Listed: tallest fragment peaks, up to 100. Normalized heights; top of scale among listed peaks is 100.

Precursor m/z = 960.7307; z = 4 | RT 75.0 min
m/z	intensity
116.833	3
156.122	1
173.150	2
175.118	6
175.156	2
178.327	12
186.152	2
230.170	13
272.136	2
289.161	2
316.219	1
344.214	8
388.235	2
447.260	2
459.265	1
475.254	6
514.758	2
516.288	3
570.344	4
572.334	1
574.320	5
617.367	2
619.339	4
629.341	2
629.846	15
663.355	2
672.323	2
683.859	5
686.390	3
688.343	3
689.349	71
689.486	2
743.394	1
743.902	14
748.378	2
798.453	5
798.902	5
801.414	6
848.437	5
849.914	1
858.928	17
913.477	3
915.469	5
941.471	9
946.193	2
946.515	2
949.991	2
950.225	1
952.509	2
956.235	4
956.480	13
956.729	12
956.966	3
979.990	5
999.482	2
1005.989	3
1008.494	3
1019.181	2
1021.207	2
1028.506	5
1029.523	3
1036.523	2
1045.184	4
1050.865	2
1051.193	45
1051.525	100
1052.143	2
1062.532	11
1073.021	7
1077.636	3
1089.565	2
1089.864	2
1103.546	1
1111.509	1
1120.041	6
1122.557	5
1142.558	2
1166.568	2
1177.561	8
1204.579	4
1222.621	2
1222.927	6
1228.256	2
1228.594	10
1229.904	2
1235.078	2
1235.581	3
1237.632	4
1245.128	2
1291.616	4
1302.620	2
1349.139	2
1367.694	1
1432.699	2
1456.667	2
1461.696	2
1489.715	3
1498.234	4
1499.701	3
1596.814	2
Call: [TMT6plex]-NMVDPK[TMT6plex]DIDDDLEGEVTEEC[Carbamidomethyl]GK[TMT6plex]FGAVNR [almost certain, 99%]
PTMs: a TMT 6/10/11-plex tag on the N-terminus, a TMT 6/10/11-plex tag on K6, carbamidomethylation on C20 and a TMT 6/10/11-plex tag on K22
Precursor mass error: -0.7 ppm
Intensity explained: 80%
Protein: Poly(U)-binding-splicing factor PUF60 (PUF60, Q9UHX1)
Residues: 468-495
Organism: Homo sapiens
Neutral mass: 3838.894 Da
Peaks accounted for: y1 +R at 175.118, y2 +N at 289.161, y3 +V at 388.235, y4 +A at 459.265, y5 +G at 516.288, y6 +F at 663.355, y8 +GK[TMT6plex] at 1077.636, y9²⁺ +C[Carbamidomethyl] at 619.339, y10²⁺ +E at 683.859, y11²⁺ +E at 748.378, y12 +T at 1596.814, y12²⁺ at 798.902, y13²⁺ +V at 848.437, y15²⁺ +GE at 941.471, y16²⁺ +E at 1005.989, y17²⁺ +L at 1062.532, y18²⁺ +D at 1120.041, y19²⁺ +D at 1177.561, y20²⁺ +D at 1235.078, y21²⁺ +I at 1291.616, y22²⁺ +D at 1349.139, y24³⁺ +PK[TMT6plex] at 1051.193, b1 +[TMT6plex]-N at 344.214, b2 +M at 475.254, b3 +V at 574.320, b4 +D at 689.349, b6²⁺ +PK[TMT6plex] at 572.334, b7²⁺ +D at 629.846, b8²⁺ +I at 686.390, b9²⁺ +D at 743.902, b10²⁺ +D at 801.414, b11²⁺ +D at 858.928, b12²⁺ +L at 915.469, b13²⁺ +E at 979.990, b14²⁺ +G at 1008.494, b15²⁺ +E at 1073.021, b16²⁺ +V at 1122.557, y2-NH3 at 272.136, b4-NH3 at 672.323, b11-H2O²⁺ at 849.914, b18-H2O²⁺ at 1228.594, a1 at 316.219, a2 at 447.260, precursor-H2O⁴⁺ at 956.235, precursor-NH3⁴⁺ at 956.480, internal DPK[TMT6plex] at 570.344, internal PK[TMT6plex]DID at 798.453, internal PK[TMT6plex]DIDD at 913.477, tag ion at 230.170, precursor-NH3⁴⁺ isotope at 956.729, y24³⁺ isotope at 1051.525, y20²⁺ isotope at 1235.581

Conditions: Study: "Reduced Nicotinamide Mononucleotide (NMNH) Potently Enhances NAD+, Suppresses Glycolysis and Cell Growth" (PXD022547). Species: Homo sapiens. Experimental condition: material: cultured cells. Protease: trypsin. Data were collected with HCD fragmentation on Orbitrap Fusion Lumos.